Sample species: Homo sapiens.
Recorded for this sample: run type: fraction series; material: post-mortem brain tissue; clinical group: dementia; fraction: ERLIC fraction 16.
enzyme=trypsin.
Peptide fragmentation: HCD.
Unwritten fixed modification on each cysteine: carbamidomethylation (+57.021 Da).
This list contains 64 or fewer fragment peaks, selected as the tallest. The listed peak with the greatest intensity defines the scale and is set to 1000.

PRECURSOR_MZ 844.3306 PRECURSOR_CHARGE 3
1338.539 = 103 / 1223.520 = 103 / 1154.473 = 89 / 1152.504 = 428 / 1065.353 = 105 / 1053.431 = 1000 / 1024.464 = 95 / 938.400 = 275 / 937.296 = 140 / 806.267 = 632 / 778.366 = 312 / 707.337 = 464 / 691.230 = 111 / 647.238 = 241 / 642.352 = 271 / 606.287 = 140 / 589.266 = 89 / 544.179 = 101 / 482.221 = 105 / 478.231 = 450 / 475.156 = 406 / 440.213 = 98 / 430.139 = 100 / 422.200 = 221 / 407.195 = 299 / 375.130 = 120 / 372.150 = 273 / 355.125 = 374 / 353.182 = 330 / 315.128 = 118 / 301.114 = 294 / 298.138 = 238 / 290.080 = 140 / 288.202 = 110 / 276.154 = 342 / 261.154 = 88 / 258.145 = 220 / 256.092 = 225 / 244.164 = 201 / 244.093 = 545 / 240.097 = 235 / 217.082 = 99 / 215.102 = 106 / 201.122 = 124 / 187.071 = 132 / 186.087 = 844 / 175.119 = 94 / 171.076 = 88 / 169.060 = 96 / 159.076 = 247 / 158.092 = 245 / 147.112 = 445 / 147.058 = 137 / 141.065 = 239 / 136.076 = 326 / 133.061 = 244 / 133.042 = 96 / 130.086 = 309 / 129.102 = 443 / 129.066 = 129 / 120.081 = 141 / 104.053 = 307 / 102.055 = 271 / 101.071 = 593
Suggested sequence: [Carbamyl]-NADMSEDMQQDAVDCATQAMEK - secure
Modified residues: carbamylation on the N-terminus
Chemical formula: C96H155N29O43S4
Monoisotopic mass: 2529.9716 Da
Mass error: -0.7 ppm
Bond coverage: 17 of 21
From protein: Dynein light chain 2, cytoplasmic (DYNLL2, Q96FJ2)
Location: 10-31
Neutral mass: 2529.970 Da
What each peak is: {"1053.431": "y9", "806.267": "b7", "101.071": "immonium Q", "244.093": "internal-QD", "707.337": "y6", "478.231": "y4", "147.112": "y1", "129.102": "y1-H2O", "1152.504": "y10", "475.156": "b4", "276.154": "y2", "778.366": "y7", "130.086": "y1-NH3", "104.053": "immonium M", "407.195": "y3", "938.400": "y8", "372.150": "internal-QQD", "102.055": "immonium E", "159.076": "internal-AD-CO", "258.145": "y2-H2O", "937.296": "b8", "606.287": "y5", "187.071": "internal-AD", "375.130": "internal-DMQ", "315.128": "internal-QDA", "691.230": "b6", "215.102": "internal-VD", "1065.353": "b9", "1338.539": "y12", "1223.520": "y11", "544.179": "b5-H2O", "217.082": "internal-SE", "133.042": "immonium C(cam)", "589.266": "y5-NH3"}